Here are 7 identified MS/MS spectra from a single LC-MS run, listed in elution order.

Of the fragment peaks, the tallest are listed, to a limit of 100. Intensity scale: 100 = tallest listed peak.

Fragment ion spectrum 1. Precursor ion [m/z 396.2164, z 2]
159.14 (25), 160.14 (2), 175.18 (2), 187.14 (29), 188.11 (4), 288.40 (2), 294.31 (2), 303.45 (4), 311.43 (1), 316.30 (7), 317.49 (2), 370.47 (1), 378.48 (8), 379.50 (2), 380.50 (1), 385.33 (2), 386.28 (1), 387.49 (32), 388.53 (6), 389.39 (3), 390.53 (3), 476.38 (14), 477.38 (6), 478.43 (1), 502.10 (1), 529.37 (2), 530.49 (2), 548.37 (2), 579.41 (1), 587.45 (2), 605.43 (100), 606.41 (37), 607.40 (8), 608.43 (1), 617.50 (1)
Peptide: SVESTLR
How sure: 99%
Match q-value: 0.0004
Neutral mass: 790.418 Da
Residues whose order the peaks leave open: S1-V2, S4-R7
Fragment matches: 605.43: y5, 606.41: y5 isotope, 387.49: parent-H2O++, 187.14: b2, 159.14: a2, 476.38: y4, 316.30: b3, 477.38: y4 isotope, 303.45: y5++, 587.45: y5-H2O

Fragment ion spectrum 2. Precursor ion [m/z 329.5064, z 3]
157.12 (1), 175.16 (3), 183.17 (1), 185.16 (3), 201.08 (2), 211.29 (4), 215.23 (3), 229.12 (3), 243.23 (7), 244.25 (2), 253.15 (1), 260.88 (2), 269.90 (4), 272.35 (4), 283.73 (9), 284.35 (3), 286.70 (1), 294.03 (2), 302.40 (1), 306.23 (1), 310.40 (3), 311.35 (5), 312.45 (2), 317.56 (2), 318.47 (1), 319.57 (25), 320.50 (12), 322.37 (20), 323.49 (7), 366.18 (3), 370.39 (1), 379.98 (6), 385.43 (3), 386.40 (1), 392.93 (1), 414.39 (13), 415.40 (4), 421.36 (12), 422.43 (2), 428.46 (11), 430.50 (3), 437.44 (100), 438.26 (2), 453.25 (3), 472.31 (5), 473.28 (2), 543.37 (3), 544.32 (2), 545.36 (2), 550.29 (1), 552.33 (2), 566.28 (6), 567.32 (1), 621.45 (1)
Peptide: LDHAEVFR
How sure: 99%
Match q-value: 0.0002
Neutral mass: 985.497 Da
Residues whose order the peaks leave open: A4-E5
Fragment matches: 437.44: y7++, 322.37: y2, 421.36: y3, 428.46: y7-H2O++, 283.73: b5++, 566.28: b5, 379.98: y6++, 311.35: y5++, 175.16: y1, 229.12: b2, 366.18: b3, 422.43: y3 isotope, 567.32: b5 isotope

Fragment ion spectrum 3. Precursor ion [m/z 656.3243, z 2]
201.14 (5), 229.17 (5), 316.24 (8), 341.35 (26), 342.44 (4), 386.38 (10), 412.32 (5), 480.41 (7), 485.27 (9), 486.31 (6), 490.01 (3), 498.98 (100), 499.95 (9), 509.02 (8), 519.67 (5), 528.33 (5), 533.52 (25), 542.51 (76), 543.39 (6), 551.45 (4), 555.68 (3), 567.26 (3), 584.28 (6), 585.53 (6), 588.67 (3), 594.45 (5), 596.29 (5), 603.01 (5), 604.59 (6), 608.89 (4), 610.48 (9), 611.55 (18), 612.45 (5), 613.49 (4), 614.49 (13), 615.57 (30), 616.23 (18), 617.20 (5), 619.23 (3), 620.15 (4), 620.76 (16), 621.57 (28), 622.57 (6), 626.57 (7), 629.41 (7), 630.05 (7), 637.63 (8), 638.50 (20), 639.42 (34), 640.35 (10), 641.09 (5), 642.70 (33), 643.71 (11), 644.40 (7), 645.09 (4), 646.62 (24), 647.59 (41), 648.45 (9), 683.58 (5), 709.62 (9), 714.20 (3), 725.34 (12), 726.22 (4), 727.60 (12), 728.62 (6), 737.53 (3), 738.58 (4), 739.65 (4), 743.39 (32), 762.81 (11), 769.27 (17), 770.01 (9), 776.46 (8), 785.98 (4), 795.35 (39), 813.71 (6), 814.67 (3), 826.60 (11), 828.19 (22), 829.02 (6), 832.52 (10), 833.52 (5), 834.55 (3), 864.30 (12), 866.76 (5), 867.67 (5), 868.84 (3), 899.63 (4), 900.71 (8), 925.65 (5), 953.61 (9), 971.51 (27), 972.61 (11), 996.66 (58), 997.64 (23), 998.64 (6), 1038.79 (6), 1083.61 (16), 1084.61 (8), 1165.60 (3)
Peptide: DLSPSEGDVAPPK
How sure: 99%
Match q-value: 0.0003
Neutral mass: 1310.634 Da
Residues whose order the peaks leave open: D1-L2, S5-E6, D8-V9
Fragment matches: 498.98: y10++, 542.51: y11++, 996.66: y10, 647.59: parent-H2O++, 971.51: b10, 341.35: y3, 997.64: y10 isotope, 1083.61: y11, 972.61: b10 isotope, 953.61: b10-H2O, 1084.61: y11 isotope, 316.24: b3, 629.41: b6, 626.57: y6, 412.32: y4, 201.14: a2, 229.17: b2, 683.58: y7, 899.63: y9, 1165.60: b12

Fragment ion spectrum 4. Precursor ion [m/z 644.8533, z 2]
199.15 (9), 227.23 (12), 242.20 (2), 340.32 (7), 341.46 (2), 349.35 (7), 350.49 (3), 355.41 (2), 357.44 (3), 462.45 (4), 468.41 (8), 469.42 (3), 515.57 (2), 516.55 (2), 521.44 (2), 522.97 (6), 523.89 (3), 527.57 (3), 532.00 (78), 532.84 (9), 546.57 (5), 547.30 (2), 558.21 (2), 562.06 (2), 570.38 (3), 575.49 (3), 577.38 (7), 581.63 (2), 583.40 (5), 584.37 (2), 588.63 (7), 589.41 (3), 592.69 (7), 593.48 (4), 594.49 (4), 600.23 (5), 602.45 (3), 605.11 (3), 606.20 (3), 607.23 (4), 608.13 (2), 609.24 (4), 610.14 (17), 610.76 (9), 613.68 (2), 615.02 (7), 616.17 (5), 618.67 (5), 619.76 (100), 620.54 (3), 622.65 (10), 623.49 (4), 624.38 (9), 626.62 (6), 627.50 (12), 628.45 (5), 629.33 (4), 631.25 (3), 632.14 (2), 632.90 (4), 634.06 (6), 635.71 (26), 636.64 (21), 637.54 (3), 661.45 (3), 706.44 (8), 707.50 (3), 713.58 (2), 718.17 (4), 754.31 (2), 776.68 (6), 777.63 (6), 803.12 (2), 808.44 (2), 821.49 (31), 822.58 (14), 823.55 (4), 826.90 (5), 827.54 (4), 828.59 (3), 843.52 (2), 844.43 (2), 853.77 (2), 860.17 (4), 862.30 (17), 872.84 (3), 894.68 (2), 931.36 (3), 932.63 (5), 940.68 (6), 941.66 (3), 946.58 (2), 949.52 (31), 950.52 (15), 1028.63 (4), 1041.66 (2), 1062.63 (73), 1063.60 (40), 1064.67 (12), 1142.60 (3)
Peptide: IILQDEDITTK
How sure: 99%
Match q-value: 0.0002
Neutral mass: 1287.692 Da
Residues whose order the peaks leave open: none
Fragment matches: 532.00: y9++, 1062.63: y9, 1063.60: y9 isotope, 949.52: y8, 821.49: y7, 635.71: parent-H2O++, 950.52: y8 isotope, 822.58: y7 isotope, 227.23: b2, 199.15: a2, 468.41: b4, 706.44: y6, 340.32: b3, 577.38: y5, 349.35: y3, 583.40: b5, 462.45: y4, 827.54: b7, 707.50: y6 isotope, 1142.60: b10, 469.42: b4 isotope, 1041.66: b9

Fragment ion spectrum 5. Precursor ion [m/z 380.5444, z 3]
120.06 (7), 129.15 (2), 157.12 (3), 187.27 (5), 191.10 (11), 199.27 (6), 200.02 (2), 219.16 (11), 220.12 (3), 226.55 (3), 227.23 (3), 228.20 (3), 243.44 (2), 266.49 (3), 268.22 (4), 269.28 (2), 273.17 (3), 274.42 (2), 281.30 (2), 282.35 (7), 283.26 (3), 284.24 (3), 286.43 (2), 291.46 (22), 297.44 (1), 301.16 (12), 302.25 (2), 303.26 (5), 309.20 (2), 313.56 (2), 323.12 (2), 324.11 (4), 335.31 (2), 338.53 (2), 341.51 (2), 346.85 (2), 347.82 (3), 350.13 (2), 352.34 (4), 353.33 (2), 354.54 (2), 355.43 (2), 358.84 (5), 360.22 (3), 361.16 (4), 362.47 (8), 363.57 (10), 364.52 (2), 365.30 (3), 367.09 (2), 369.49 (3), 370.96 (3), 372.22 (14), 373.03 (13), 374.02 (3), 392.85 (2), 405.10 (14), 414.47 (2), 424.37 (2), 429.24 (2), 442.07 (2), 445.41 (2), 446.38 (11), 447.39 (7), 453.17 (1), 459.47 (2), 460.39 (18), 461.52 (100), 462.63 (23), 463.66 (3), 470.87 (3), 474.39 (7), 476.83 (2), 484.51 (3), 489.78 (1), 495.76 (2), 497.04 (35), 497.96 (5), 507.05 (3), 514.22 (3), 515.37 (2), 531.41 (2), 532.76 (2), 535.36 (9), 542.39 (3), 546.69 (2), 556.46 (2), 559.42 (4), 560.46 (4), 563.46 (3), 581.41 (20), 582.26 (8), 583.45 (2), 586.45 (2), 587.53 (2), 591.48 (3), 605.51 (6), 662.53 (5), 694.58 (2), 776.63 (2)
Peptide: FAINIPEAHK
How sure: 99%
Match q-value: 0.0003
Neutral mass: 1138.611 Da
Residues whose order the peaks leave open: P6-K10
Fragment matches: 461.52: y8++, 497.04: y9++, 291.46: y5++, 581.41: y5, 405.10: y7++, 191.10: a2, 446.38: b4, 219.16: b2, 582.26: y5 isotope, 559.42: b5

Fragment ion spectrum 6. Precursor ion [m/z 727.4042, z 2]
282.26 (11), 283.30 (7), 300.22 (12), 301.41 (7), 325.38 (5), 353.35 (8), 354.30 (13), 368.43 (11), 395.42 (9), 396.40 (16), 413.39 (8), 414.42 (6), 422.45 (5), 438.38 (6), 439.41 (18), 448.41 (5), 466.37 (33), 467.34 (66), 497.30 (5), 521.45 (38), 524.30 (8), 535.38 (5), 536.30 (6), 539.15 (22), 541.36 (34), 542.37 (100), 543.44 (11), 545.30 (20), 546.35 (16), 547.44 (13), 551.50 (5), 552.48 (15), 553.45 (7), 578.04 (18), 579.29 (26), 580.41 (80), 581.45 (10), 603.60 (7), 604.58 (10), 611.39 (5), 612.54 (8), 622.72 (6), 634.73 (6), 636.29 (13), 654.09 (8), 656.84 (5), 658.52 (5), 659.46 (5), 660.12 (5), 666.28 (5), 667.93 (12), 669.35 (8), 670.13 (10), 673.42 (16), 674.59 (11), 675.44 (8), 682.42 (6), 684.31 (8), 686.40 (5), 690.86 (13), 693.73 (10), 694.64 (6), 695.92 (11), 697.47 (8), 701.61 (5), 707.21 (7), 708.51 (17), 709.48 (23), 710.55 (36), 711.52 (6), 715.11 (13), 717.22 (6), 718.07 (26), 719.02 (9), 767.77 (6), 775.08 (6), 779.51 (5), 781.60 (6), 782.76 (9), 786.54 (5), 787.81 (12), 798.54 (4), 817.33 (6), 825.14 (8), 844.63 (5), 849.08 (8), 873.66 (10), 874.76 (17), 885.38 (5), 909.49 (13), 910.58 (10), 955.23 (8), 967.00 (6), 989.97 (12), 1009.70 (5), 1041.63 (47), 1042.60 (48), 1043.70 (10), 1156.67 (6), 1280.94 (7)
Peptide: AEVLPASLQPTTAR
How sure: 99%
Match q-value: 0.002
Neutral mass: 1452.794 Da
Residues whose order the peaks leave open: A1-V3, P5-A6, T11-R14
Fragment matches: 1041.63: y10, 521.45: y10++, 545.30: y5, 578.04: y11++, 673.42: y6, 909.49: b9, 300.22: b3, 282.26: b3-H2O, 873.66: y8, 395.42: b4-H2O, 413.39: b4, 781.60: b8, 448.41: y4, 786.54: y7

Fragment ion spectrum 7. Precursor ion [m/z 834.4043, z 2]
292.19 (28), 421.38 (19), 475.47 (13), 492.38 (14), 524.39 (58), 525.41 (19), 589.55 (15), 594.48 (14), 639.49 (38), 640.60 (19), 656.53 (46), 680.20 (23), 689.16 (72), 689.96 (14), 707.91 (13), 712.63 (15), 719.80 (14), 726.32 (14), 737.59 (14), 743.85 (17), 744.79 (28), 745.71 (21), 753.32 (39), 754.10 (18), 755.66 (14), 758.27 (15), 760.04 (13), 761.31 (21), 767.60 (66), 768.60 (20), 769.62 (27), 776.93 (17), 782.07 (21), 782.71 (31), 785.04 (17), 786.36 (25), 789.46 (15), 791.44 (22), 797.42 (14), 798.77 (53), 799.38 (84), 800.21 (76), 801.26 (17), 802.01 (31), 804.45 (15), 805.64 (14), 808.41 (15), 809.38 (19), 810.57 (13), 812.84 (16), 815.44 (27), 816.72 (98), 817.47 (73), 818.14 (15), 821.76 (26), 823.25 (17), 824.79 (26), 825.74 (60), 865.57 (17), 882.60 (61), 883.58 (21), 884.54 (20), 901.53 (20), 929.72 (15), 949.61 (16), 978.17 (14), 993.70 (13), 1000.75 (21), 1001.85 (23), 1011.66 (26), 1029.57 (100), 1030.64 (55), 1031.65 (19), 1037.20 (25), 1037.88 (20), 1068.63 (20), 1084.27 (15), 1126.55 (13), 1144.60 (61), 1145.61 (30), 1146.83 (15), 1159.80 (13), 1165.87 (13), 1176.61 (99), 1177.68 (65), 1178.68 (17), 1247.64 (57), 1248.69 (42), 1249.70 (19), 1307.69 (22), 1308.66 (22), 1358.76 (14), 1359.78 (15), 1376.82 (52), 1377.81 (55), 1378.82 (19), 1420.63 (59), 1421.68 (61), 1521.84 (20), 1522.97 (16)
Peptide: YQEAFFDKDYITK
How sure: 99%
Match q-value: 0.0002
Neutral mass: 1666.794 Da
Residues whose order the peaks leave open: K8-D9
Fragment matches: 1029.57: y8 or b8, 1176.61: y9, 689.16: y11++, 767.60: y6, 1177.68: y9 isotope, 882.60: y7, 1144.60: b9, 1421.68: b11 isotope, 825.74: parent-H2O++, 1420.63: b11, 524.39: y4, 1247.64: y10, 1377.81: y11 isotope, 1376.82: y11, 1248.69: y10 isotope, 753.32: y12++, 639.49: y5 or b5, 1145.61: b9 isotope, 292.19: b2, 1011.66: y8-H2O or b8-H2O, 786.36: b6, 1308.66: b10 isotope, 1307.69: b10, 883.58: y7 isotope, 768.60: y6 isotope, 1521.84: b12, 901.53: b7, 421.38: b3, 525.41: y4 isotope, 865.57: y7-NH3, 1522.97: b12 isotope, 1359.78: y11-NH3, 1358.76: y11-H2O, 492.38: b4, 1126.55: b9-H2O

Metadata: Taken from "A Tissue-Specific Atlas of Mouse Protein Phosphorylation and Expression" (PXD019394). The sample was sourced from Mus musculus. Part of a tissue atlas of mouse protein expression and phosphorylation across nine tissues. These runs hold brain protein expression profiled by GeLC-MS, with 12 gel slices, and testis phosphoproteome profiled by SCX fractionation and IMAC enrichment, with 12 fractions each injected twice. Conditions of this sample: run type: fraction series; material: brain; extract: whole proteome, in-gel tryptic digest; fraction: 3. Digestion was done with trypsin. Fragmentation: CID; instrument: LTQ Orbitrap. Fragment m/z values are accurate only to about 0.5.